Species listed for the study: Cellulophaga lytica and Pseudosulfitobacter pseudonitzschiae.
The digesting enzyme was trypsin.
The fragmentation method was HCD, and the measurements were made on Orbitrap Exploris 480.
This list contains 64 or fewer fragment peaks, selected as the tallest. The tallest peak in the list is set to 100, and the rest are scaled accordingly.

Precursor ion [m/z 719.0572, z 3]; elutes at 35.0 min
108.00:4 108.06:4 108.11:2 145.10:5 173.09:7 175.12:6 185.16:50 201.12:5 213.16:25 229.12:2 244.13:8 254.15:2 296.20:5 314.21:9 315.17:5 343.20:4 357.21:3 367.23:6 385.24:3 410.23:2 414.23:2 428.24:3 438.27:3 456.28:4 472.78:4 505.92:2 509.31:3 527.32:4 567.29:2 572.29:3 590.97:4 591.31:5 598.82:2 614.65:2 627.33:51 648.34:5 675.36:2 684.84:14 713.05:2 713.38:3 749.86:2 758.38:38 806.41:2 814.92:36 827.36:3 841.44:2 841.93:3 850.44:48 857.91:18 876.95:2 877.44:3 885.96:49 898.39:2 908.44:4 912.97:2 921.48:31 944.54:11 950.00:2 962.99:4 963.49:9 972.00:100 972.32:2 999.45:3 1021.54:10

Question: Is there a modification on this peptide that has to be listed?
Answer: None to report.

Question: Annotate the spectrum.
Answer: 175.12 [y1]; 944.54 [y8]; 472.78 [y8²⁺]; 598.82 [y10²⁺]; 627.33 [y11²⁺]; 684.84 [y12²⁺]; 758.38 [y13²⁺]; 814.92 [y14²⁺]; 850.44 [y15²⁺]; 885.96 [y16²⁺]; 921.48 [y17²⁺]; 614.65 [y17³⁺]; 972.00 [y18²⁺]; 648.34 [y18³⁺]; 1021.54 [y19²⁺]; 213.16 [b2]; 314.21 [b3]; 385.24 [b4]; 456.28 [b5]; 527.32 [b6]; 912.97 [b18²⁺]; 749.86 [y13-NH3²⁺]; 806.41 [y14-NH3²⁺]; 841.44 [y15-H2O²⁺]; 841.93 [y15-NH3²⁺]; 876.95 [y16-H2O²⁺]; 877.44 [y16-NH3²⁺]; 962.99 [y18-H2O²⁺]; 963.49 [y18-NH3²⁺]; 296.20 [b3-H2O]; 367.23 [b4-H2O]; 438.27 [b5-H2O]; 509.31 [b6-H2O]; 185.16 [a2]; 713.05 [precursor-H2O³⁺]; 713.38 [precursor-NH3³⁺]; 145.10 [int. TA-CO]; 173.09 [int. TA]; 201.12 [int. VT]; 244.13 [int. TAA]; 315.17 [int. TAAA]; 343.20 [int. VTAA]

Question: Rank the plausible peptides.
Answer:
1) IVTAAALFDGHDAAINIMRR (near certain)